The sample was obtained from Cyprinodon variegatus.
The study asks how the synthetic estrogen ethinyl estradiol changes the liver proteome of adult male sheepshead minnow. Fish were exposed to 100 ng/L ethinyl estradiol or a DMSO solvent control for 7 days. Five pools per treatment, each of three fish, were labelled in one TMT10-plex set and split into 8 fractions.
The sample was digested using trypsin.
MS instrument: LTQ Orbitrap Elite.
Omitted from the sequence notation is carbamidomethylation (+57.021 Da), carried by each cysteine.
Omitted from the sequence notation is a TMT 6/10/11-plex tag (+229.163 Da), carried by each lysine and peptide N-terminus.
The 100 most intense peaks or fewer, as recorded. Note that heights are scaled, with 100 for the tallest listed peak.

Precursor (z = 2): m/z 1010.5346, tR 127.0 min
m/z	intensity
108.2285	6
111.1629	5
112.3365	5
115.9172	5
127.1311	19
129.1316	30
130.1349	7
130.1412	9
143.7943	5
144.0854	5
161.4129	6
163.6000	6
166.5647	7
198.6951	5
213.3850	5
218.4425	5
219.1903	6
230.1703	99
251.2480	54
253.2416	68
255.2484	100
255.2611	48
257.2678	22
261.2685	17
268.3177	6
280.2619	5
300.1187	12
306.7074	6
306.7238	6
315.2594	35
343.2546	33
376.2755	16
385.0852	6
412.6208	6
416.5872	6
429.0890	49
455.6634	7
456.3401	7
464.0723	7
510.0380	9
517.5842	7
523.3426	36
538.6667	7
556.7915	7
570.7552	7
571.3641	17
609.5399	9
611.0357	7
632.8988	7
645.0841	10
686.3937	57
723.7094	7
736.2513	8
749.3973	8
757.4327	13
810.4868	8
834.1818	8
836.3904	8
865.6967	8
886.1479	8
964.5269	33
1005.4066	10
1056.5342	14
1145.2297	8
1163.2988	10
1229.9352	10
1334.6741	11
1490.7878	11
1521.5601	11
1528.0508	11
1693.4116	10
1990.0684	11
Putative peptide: IIDDAPSDPTQDFK
Confidence in the match: confident
Modified residues: only the fixed ones
Chemical formula: C84[13C]8H144N18[15N]2O30
Calculated mass: 2019.0566 Da
Mass error: -1.0 ppm
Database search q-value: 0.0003
Precursor neutral mass: 2019.055 Da
Stretches of unproven order: P6-D8, P9-D12
Fragment matches: reporter ion = 127.13 | reporter ion = 129.13 | reporter ion = 130.13 | reporter ion = 130.14 | intact tag = 230.17 | internal PSD = 300.12 | a1 = 315.26 | b1 = 343.25 | y1 = 376.28 | b2 = 456.34 | y2 = 523.34 | b3 = 571.36 | b4 = 686.39 | y4-NH3 = 749.40 | b5 = 757.43 | y6 = 964.53 | b8 = 1056.53 | y10 = 1334.67